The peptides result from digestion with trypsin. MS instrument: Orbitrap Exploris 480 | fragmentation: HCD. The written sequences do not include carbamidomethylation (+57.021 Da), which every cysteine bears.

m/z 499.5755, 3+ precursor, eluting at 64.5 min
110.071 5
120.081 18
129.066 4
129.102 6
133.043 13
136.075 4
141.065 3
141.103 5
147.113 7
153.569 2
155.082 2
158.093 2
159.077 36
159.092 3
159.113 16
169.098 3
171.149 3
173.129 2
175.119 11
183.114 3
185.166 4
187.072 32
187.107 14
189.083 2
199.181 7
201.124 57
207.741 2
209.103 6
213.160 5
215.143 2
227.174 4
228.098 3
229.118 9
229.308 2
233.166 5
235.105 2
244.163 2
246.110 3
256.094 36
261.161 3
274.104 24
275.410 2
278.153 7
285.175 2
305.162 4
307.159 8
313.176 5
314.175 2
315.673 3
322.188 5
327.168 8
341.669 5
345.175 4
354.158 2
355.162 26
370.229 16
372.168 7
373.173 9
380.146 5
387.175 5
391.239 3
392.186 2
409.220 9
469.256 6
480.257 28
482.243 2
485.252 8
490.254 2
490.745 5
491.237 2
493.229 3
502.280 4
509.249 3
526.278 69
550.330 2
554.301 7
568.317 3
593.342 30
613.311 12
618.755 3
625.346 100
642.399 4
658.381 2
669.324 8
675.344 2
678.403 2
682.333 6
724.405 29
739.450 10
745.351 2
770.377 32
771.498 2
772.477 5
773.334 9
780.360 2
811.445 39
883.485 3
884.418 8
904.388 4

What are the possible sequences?
#1 HAYLQCMLASFR 99%

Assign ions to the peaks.
110.071 immonium H, 120.081 immonium F, 133.043 immonium C(cam), 136.075 immonium Y, 158.093 y1-NH3, 175.119 y1, 209.103 b2, 305.162 y2-NH3, 307.159 b5(2+), 322.188 y2, 354.158 b3-H2O, 372.168 b3, 387.175 b6(2+), 409.220 y3, 480.257 y4, 485.252 b4, 593.342 y5, 613.311 b5, 745.351 a6, 773.334 b6, 884.418 y7, 904.388 b7
Likely co-fragmented peptide: DASVVGFFR [z=2] - 187.072 b2, 274.104 b3, 373.173 b4, 469.256 y3, 526.278 y4, 625.346 y5, 811.445 y7